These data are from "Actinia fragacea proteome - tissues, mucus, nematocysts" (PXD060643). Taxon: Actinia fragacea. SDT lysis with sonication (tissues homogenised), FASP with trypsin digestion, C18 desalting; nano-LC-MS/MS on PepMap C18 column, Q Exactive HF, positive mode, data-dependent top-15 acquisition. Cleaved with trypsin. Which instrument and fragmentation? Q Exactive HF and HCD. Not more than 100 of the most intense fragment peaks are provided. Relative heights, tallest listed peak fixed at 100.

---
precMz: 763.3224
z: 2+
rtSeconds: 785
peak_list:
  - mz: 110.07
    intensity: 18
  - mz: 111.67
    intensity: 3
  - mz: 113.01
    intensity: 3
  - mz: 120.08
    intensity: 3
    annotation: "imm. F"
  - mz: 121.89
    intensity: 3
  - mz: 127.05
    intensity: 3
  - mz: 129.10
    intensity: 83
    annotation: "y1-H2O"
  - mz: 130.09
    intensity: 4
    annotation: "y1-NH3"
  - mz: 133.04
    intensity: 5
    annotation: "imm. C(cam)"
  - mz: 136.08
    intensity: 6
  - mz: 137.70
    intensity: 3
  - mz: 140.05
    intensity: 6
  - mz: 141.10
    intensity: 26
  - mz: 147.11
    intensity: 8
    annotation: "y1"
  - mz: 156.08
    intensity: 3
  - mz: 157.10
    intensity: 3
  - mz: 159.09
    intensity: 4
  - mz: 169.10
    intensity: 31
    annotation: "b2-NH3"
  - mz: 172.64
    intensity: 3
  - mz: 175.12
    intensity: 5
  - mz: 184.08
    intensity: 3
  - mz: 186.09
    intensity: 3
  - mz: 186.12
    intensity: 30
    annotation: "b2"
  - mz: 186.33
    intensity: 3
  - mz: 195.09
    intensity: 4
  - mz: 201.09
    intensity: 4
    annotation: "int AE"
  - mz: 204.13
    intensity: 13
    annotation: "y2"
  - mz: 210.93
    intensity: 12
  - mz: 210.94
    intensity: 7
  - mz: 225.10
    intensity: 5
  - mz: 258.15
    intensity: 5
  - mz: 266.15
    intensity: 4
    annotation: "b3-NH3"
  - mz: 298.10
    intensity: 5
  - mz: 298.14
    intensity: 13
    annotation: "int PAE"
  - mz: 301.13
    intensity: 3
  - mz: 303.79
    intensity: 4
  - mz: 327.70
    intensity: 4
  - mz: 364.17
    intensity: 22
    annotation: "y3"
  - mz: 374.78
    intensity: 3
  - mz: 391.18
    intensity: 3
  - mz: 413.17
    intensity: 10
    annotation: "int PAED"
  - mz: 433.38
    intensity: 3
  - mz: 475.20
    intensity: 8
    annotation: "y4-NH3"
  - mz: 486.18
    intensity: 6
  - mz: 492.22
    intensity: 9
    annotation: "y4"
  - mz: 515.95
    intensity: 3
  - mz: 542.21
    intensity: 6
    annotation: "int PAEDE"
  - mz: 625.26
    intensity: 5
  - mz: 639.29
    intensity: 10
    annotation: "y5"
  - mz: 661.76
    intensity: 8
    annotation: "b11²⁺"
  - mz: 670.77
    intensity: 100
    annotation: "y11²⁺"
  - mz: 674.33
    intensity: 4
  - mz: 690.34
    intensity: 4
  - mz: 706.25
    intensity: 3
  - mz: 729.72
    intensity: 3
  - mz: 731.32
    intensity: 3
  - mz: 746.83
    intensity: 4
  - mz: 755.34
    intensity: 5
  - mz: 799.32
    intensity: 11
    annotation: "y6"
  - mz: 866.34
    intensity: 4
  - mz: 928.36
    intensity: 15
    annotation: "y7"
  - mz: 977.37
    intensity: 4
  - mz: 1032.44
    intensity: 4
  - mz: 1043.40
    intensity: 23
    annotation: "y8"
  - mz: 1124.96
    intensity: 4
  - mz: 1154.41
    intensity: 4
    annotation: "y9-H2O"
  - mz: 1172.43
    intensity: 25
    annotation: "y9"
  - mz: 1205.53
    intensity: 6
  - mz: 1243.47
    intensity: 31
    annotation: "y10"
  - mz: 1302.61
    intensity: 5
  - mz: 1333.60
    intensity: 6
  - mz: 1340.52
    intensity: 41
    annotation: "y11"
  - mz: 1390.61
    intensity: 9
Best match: GKPAEDEC[Carbamidomethyl]FQC[Carbamidomethyl]GK (prob. 0.99)
Modified residues: carbamidomethylation on C8 and carbamidomethylation on C11; Formula: C62H96N18O23S2; Calculated mass: 1524.6337 Da; Share of listed intensity explained: 68%; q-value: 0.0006; Protein match: RNA-binding protein lark-like isoform X1 (LOC116299349, A0A6P8I5L5); Neutral mass: 1524.630 Da; Residues whose order the peaks leave open: G1-K2